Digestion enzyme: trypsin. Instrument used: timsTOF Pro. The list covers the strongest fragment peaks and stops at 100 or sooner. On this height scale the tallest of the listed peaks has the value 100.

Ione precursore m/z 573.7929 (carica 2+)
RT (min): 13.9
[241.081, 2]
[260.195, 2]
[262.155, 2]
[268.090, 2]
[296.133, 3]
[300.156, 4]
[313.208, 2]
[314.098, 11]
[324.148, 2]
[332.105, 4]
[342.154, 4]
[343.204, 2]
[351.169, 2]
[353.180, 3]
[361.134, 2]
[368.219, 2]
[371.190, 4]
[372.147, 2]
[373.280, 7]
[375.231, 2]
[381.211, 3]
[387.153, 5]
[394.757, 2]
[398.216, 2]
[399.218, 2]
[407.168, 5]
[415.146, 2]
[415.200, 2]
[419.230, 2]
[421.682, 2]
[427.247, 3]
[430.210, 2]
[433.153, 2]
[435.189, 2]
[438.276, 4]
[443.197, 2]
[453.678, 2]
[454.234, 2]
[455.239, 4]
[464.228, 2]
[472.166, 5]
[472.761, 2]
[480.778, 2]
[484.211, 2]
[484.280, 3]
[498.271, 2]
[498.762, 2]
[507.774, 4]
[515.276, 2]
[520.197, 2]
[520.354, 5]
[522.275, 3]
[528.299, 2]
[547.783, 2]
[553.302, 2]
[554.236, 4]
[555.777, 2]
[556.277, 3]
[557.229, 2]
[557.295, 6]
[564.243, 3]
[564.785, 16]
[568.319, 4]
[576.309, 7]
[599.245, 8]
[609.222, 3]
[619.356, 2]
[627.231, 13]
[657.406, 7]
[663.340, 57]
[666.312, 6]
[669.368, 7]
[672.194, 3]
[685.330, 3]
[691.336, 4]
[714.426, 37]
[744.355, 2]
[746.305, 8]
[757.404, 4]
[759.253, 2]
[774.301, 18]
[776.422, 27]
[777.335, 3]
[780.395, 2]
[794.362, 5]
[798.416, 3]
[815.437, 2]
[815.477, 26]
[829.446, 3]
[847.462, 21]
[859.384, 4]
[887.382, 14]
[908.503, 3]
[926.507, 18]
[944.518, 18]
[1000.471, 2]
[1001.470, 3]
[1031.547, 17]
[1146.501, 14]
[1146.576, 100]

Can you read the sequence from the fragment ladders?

The neutral mass calculated from the precursor m/z 573.7929 and charge 2+ is 1145.571 Da.

Series: y; read from: C-terminus; start: water plus a proton (19.018):
y2 260.195: +241.177 = a gap, perhaps K + L/I
y3 373.280: +113.085 = L/I
y4 520.354: +147.074 = F
y5 657.406: +137.052 = H
y6 714.426: +57.020 = G
y7 815.477: +101.051 = T
y8 944.518: +129.041 = E
y9 1031.547: +87.029 = S
Step from the last y ion to MH+: 115.03 = D

Series: b; read from: N-terminus; start: a proton (1.007):
b(n) 332.105: +331.098 = a gap, left open
b(n) 433.153: +101.048 = T
b(n) 627.231: +194.078 = a gap, perhaps G + H
b(n) 774.301: +147.070 = F
b(n) 887.382: +113.081 = L/I
b(n) 1000.471: +113.089 = L/I
End of the b ladder to MH+ - H2O: 128.10 = K

Matched peptide: DSETGHFLLK. Calculated mass: 1145.572 Da. These steps cannot tell L from I.

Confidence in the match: 99%
Fragment ions:
260.195 y2 +LK
373.280 y3 +L
520.354 y4 +F
657.406 y5 +H
714.426 y6 +G
815.477 y7 +T
944.518 y8 +E
472.761 y8++
1031.547 y9 +S
332.105 b3 +DSE
433.153 b4 +T
627.231 b6 +GH
774.301 b7 +F
887.382 b8 +L
1000.471 b9 +L
926.507 y8-H2O
507.774 y9-NH3++
314.098 b3-H2O
415.146 b4-H2O
472.166 b5-H2O
609.222 b6-H2O
435.189 b8-H2O++
746.305 a7
564.785 precursor-H2O++
1146.576 precursor
296.133 int. TGH
342.154 int. GHF
398.216 int. HFL
455.239 int. GHFL